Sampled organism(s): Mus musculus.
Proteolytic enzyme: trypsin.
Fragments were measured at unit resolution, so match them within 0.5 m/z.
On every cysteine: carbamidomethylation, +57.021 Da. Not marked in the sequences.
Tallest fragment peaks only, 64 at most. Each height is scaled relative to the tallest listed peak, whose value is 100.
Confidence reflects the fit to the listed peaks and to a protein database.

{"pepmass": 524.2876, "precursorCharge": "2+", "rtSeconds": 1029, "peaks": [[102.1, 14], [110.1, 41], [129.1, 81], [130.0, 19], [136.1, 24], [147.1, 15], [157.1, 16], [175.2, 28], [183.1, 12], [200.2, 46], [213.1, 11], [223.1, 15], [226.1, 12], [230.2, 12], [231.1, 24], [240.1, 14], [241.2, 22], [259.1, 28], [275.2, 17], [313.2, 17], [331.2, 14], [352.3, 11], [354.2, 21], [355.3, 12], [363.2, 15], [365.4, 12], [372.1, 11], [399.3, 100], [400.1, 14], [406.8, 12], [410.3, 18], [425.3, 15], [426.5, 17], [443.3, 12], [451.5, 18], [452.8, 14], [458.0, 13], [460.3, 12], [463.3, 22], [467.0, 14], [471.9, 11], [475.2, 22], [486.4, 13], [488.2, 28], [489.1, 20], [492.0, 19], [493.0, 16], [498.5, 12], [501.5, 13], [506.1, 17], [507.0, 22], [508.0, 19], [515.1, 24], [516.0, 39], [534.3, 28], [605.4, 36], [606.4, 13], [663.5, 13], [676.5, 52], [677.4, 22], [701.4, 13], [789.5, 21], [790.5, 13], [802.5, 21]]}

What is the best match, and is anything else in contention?
EEIAAASTKK [99%]

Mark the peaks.
102.1,a_1
129.1,y_1-18
147.1,y_1
231.1,a_2
241.2,b_2-18
259.1,b_2
275.2,y_2
354.2,b_3-18
372.1,b_3
425.3,b_4-18
443.3,b_4
463.3,y_4
534.3,y_5
605.4,y_6
606.4,y_6 iso1
676.5,y_7
677.4,y_7 iso1
789.5,y_8
790.5,y_8 iso1

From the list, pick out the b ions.
b2, b3 and b4.

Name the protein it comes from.
Triadin (Trdn, E9Q9K5), residues 425 to 434.

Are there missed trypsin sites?
1 altogether: after K9.

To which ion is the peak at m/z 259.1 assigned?
At m/z 259.1: b_2, corresponding to the first 2 residues (EE), charge 1+.